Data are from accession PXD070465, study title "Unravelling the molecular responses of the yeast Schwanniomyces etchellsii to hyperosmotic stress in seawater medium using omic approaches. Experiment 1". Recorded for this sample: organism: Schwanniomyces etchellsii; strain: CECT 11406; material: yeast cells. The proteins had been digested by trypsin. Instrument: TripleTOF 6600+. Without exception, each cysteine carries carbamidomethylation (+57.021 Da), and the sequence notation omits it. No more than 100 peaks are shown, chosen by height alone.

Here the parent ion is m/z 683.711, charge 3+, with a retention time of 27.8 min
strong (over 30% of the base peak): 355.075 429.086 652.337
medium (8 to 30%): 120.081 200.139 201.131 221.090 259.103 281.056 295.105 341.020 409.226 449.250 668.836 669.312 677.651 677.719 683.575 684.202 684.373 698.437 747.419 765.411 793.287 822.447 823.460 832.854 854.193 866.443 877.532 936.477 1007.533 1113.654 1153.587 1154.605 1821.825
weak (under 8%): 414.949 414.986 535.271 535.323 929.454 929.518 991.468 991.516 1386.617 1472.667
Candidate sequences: {"IRLVSQPTFANGLVSGFSR": "good, 90%"}
Chemical formula: C92H149N27O26
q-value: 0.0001
Ions assigned:
y3: 409.226
y6: 652.337
y7: 765.411
y8: 822.447
y9: 936.477
y10: 1007.533
y11: 1154.605
b10: 1113.654
y5-H2O: 535.271
y7-H2O: 747.419
b8-H2O: 877.532
precursor-H2O+++: 677.719
immonium F: 120.081